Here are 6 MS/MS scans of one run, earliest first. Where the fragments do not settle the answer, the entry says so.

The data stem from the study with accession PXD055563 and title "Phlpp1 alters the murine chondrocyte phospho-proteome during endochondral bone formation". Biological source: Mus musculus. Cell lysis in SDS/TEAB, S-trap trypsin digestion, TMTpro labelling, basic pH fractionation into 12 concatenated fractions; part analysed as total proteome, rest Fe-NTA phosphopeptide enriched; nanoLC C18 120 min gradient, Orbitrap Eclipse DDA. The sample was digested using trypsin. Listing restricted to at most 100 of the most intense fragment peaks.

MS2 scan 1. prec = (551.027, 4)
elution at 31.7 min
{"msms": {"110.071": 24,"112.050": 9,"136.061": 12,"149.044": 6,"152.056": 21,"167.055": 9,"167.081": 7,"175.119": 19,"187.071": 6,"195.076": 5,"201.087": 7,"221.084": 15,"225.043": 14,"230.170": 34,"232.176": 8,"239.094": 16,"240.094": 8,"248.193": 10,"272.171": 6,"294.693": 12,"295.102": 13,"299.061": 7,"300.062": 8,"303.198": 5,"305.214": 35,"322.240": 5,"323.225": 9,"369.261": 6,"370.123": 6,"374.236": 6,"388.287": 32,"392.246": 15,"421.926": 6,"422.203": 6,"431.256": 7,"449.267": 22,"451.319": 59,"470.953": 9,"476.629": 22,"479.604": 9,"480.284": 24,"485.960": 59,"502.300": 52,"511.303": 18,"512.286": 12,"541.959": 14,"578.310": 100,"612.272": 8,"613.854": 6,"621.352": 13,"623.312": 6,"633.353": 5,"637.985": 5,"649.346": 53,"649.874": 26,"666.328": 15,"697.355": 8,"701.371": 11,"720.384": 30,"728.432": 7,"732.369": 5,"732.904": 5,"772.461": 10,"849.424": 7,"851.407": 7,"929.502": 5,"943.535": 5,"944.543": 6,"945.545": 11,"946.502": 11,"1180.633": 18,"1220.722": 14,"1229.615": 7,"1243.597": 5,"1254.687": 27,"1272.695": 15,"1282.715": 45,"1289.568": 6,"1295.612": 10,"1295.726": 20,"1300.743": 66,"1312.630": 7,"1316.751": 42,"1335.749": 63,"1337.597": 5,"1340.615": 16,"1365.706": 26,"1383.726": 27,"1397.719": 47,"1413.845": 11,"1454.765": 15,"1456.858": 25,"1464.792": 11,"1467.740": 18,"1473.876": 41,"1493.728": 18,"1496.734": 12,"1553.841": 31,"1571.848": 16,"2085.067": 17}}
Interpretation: (+304.21)-SGEAAEGEARS(+79.97)PSHK(+304.21), very strong
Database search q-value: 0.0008; From protein: E3 SUMO-protein ligase CBX4 (Cbx4, O55187); Taxon: Mus musculus; Stretches of unproven order: G7-S11, P12-S13
Marked peaks: y1 = 451.319 | y2²⁺ = 294.693 | y4 = 772.461 | b1 = 392.246 | b2 = 449.267 | b3 = 578.310 | b4 = 649.346 | b5 = 720.384 | b6 = 849.424 | y9-H3PO4 = 1254.687 | y10-H3PO4 = 1383.726 | y11-H3PO4 = 1454.765 | b2-H2O = 431.256 | b11-H3PO4²⁺ = 666.328 | a4 = 621.352 | immonium H = 110.071 | tag ion = 305.214

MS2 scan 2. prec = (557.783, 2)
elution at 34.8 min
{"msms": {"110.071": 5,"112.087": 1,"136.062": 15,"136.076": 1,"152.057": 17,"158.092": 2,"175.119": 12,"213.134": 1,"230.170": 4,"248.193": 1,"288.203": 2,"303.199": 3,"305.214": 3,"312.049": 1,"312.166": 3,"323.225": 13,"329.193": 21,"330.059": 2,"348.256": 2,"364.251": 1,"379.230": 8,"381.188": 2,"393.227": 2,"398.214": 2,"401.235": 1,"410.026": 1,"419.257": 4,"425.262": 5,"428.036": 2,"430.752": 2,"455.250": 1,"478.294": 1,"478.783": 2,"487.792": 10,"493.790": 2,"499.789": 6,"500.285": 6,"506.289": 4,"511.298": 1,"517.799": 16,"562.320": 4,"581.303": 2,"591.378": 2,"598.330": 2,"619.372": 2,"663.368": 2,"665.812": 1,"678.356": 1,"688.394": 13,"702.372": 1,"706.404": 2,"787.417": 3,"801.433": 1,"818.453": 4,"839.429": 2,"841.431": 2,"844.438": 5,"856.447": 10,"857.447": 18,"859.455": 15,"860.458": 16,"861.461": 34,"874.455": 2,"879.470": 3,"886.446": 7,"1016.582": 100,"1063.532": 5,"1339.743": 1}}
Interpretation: (+304.21)-NSIS(+79.97)PGR, very strong
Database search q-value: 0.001; From protein: Adenomatous polyposis coli protein (Apc, Q61315); Taxon: Mus musculus; Stretches of unproven order: P5-G6
Marked peaks: y1 = 175.119 | y3 = 329.193 | b1 = 419.257 | b2 = 506.289 | b3 = 619.372 | y1-NH3 = 158.092 | y3-NH3 = 312.166 | y4-H3PO4 = 398.214 | y5-H3PO4 = 511.298 | y6-H3PO4 = 598.330 | b4-H3PO4 = 688.394 | a2 = 478.294 | a3 = 591.378 | immonium R-NH3 = 112.087 | tag ion = 305.214

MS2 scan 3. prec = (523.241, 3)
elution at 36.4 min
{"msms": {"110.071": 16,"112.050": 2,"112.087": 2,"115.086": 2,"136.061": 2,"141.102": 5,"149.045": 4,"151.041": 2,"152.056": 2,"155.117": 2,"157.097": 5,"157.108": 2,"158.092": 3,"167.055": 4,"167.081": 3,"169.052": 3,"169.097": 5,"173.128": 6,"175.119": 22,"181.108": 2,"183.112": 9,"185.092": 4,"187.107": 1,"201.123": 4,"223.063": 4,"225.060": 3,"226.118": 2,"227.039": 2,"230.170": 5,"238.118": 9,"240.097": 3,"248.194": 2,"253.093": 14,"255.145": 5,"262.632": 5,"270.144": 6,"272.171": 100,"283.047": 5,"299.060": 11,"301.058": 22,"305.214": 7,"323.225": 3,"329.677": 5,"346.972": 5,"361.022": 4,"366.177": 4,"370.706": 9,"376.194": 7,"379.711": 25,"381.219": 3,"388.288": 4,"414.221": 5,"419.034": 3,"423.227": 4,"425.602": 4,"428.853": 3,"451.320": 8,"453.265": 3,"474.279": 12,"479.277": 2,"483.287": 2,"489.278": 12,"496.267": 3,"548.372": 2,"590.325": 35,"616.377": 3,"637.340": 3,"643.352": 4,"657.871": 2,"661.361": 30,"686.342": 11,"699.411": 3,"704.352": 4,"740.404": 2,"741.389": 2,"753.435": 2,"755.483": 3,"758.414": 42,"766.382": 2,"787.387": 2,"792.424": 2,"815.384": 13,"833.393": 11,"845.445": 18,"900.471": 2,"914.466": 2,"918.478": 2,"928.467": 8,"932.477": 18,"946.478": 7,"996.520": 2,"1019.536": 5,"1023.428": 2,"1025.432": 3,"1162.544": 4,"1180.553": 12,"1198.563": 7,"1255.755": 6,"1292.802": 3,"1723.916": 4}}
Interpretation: (+304.21)-GGSS(+79.97)EELHDPR, moderate; or (+304.21)-GGS(+79.97)SEELHDPR, very weak
Positional isomers that this scan does not fully resolve.
From protein: Isoform 2 of Hepatoma-derived growth factor-related protein 2 (Hdgfl2, Q3UMU9-2); Taxon: Mus musculus
Marked peaks, assuming the first: y1 = 175.119 | y2 = 272.171 | y4²⁺ = 262.632 | y5 = 637.340 | y6 = 766.382 | y1-H2O = 157.108 | y1-NH3 = 158.092 | y2-NH3 = 255.145 | b5-H3PO4 = 704.352 | b6-H3PO4 = 833.393 | b7-H3PO4 = 946.478 | b9-H3PO4 = 1198.563 | LHD internal = 366.177 | immonium H = 110.071 | immonium R-NH3 = 112.087 | tag ion = 305.214

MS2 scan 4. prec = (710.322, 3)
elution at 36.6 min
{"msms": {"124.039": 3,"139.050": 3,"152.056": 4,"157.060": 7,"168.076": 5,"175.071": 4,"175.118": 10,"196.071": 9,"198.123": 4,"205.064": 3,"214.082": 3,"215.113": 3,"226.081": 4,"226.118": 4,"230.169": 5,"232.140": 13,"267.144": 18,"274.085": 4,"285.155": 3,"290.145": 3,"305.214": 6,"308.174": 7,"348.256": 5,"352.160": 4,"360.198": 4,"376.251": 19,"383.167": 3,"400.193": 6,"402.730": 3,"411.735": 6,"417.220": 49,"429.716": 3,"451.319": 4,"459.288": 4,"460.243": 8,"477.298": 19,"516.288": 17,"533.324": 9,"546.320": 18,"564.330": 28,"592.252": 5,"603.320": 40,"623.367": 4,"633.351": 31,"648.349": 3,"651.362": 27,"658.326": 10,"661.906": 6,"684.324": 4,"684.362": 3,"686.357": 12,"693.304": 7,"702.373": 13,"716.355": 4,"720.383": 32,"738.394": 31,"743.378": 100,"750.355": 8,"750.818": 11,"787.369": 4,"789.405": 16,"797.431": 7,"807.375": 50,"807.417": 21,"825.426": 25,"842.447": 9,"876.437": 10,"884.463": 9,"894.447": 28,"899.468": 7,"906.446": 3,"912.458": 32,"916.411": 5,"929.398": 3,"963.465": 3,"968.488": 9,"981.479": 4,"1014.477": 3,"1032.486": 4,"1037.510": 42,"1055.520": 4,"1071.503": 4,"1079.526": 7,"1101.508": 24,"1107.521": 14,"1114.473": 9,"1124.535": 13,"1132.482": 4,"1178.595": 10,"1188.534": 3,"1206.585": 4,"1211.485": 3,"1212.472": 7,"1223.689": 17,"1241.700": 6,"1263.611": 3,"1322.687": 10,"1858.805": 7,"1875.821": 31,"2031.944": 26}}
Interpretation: (+304.21)-ATSSSSSSS(+79.97)GVGM(+15.99)SVGQGR, strong; or (+304.21)-ATSSSSSS(+79.97)SGVGM(+15.99)SVGQGR, very weak
Positional isomers that this scan does not fully resolve.
From protein: Lamin-B2 (Lmnb2, P21619); Taxon: Mus musculus; Stretches of unproven order: S8-S9
Marked peaks, assuming the first: y1 = 175.118 | y2 = 232.140 | y3 = 360.198 | y4 = 417.220 | y5 = 516.288 | y6 = 603.320 | y7 = 750.355 | y8 = 807.375 | y9 = 906.446 | y10 = 963.465 | b1 = 376.251 | b2 = 477.298 | b3 = 564.330 | b4 = 651.362 | b5 = 738.394 | b6 = 825.426 | b7 = 912.458 | y2-NH3 = 215.113 | y4-NH3 = 400.193 | y7-CH4SO = 686.357 | y8-CH4SO = 743.378 | y9-CH4SO = 842.447 | y10-CH4SO = 899.468 | y11-H3PO4 = 1032.486 | b2-H2O = 459.288 | b3-H2O = 546.320 | b4-H2O = 633.351 | b5-H2O = 720.383 | b6-H2O = 807.417 | b7-H2O = 894.447 | b8-H2O = 981.479 | a1 = 348.256 | a4 = 623.367 | a6 = 797.431 | a7 = 884.463 | SS-H2O internal = 157.060 | SS internal = 175.071 | GM(+15.99) internal = 205.064 | VGQ internal = 285.155 | tag ion = 305.214

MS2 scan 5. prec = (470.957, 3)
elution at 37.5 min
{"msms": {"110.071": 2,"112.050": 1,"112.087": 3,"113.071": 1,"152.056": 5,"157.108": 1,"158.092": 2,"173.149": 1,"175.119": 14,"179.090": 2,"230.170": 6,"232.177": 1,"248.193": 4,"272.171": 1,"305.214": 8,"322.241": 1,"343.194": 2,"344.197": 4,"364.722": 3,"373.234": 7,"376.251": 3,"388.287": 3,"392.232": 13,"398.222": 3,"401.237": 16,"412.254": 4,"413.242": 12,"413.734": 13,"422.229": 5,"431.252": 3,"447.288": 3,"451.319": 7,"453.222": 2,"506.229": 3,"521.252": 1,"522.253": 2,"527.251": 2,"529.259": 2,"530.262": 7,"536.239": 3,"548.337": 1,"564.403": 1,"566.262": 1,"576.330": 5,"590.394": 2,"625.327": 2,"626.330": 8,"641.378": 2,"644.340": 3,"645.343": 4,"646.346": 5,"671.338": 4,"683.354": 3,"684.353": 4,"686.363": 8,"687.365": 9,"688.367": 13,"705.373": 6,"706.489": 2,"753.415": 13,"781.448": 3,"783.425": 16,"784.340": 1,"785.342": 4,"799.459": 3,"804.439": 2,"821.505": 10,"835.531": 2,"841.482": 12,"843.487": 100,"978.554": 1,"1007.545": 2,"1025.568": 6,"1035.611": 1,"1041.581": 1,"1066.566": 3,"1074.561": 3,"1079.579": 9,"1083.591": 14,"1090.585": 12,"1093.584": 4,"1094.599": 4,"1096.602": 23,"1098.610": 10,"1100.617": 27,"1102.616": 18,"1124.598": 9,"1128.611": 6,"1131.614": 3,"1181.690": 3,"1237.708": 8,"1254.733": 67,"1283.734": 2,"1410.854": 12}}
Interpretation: (+304.21)-AAEEVK(+304.21)R, strong
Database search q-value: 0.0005; From protein: Acyl-CoA-binding protein (Dbi, P31786); Taxon: Mus musculus; Stretches of unproven order: none
Marked peaks: y1 = 175.119 | y3 = 706.489 | y4 = 835.531 | y6 = 1035.611 | b1 = 376.251 | b2 = 447.288 | b3 = 576.330 | b4 = 705.373 | b5 = 804.439 | y1-H2O = 157.108 | y1-NH3 = 158.092 | y2-NH3 = 590.394 | b4-H2O = 687.365 | a3 = 548.337 | precursor = 1410.854 | immonium R-NH3 = 112.087 | tag ion = 305.214

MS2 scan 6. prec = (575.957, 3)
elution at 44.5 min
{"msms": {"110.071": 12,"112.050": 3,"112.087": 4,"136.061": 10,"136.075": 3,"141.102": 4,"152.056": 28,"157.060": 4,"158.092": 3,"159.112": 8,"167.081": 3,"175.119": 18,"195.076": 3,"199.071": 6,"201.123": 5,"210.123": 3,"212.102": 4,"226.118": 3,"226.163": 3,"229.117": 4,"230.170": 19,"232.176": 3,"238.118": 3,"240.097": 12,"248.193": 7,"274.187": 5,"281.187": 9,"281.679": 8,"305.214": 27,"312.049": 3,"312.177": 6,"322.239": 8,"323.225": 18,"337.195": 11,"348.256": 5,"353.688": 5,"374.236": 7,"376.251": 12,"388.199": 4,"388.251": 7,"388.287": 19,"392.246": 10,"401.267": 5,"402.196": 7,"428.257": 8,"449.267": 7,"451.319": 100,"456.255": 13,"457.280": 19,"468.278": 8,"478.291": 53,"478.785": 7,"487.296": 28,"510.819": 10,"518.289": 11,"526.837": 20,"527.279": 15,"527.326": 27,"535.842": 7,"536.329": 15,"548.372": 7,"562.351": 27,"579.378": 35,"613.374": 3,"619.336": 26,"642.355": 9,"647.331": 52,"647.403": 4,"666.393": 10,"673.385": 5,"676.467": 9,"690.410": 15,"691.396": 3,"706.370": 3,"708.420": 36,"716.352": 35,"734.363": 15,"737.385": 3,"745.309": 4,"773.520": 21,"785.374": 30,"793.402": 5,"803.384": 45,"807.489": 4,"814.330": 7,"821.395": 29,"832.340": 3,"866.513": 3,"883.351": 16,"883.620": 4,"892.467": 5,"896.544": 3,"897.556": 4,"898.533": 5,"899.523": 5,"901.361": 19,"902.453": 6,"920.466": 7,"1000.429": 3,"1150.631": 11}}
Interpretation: (+304.21)-SGS(+79.97)ESSVEQK(+304.21), very strong
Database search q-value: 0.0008; From protein: Serine/arginine repetitive matrix protein 2 (Srrm2, Q8BTI8); Taxon: Mus musculus; Stretches of unproven order: S3-E4
Marked peaks: y1 = 451.319 | y1²⁺ = 226.163 | y2 = 579.378 | y3 = 708.420 | y4 = 807.489 | b1 = 392.246 | b2 = 449.267 | b4 = 745.309 | b5 = 832.340 | y2-NH3 = 562.351 | y2-NH3²⁺ = 281.679 | y3-H2O = 690.410 | y3-NH3 = 691.396 | b3-H3PO4 = 518.289 | b4-H3PO4 = 647.331 | b5-H3PO4 = 734.363 | b5-H2O = 814.330 | b6-H3PO4 = 821.395 | b6-H2O = 901.361 | b7-H3PO4 = 920.466 | b7-H2O = 1000.429 | tag ion = 305.214